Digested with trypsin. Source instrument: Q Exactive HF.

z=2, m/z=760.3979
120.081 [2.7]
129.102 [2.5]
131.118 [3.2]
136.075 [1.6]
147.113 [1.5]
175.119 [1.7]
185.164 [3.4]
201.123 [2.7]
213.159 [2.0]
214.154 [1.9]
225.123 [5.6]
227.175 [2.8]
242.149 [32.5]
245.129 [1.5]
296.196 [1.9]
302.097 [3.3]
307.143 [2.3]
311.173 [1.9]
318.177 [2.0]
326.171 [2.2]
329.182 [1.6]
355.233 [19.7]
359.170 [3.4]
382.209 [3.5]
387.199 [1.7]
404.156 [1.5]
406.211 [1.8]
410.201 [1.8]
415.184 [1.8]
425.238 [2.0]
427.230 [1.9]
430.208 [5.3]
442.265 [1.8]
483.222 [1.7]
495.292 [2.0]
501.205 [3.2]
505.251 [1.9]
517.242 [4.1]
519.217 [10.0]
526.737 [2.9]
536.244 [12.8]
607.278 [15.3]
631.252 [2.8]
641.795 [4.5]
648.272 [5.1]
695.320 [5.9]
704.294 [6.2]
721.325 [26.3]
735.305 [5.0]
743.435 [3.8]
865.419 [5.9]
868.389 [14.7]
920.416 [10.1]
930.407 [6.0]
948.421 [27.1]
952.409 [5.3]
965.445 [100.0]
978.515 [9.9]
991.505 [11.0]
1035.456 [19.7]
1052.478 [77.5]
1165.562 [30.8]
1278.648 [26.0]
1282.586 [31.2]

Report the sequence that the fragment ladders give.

The neutral mass of the precursor (m/z 760.3979, 2+) is 1518.781 Da.

Series: y; read from: C-terminus; start: water plus a proton (19.018):
y1 147.113: +128.095 = K
y3 318.177: +171.064 = possibly G + N
y? 536.244: +218.067 = possibly A + M(+15.99), or M + S
y? 607.278: +71.034 = A
y? 721.325: +114.047 = N
y? 868.389: +147.064 = F
y? 965.445: +97.056 = P
y? 1052.478: +87.033 = S
y? 1165.562: +113.084 = L/I
y? 1278.648: +113.086 = L/I
Last y ion to whole peptide (MH+): 241.14 = possibly L/I + Q

b series (read from the N-terminus; start 1.007, a proton):
b2 242.149: +241.142 = possibly L/I + Q
b3 355.233: +113.084 = L/I

Result: [241.142]LLSPFNA[218.067][171.064]K, incomplete where a mass is shown. L is written for L/I.

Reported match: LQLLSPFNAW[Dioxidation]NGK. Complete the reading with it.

LQ weighs 241.143, for the gap of 241.142.
W[Dioxidation] weighs 218.069, for the gap of 218.067.
NG weighs 171.064, for the gap of 171.064.
Its calculated mass is 1518.783 Da, and the precursor gives 1518.781.

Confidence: 90%
What each peak is: 120.081 -> immonium F | 129.102 -> y1-H2O | 147.113 -> y1 | 201.123 -> LS internal | 214.154 -> a2 | 225.123 -> b2-NH3 | 227.175 -> LL internal | 242.149 -> b2 | 245.129 -> PF internal | 318.177 -> y3 | 355.233 -> b3 | 359.170 -> PFN internal | 404.156 -> NAW[Dioxidation] internal | 430.208 -> PFNA internal | 442.265 -> QLLS internal | 483.222 -> y8^2 | 519.217 -> y4-NH3 | 526.737 -> y9^2 | 536.244 -> y4 | 607.278 -> y5 | 648.272 -> PFNAW[Dioxidation] internal | 704.294 -> y6-NH3 | 721.325 -> y6 | 868.389 -> y7 | 948.421 -> y8-NH3 | 965.445 -> y8 | 1035.456 -> y9-NH3 | 1052.478 -> y9 | 1165.562 -> y10 | 1278.648 -> y11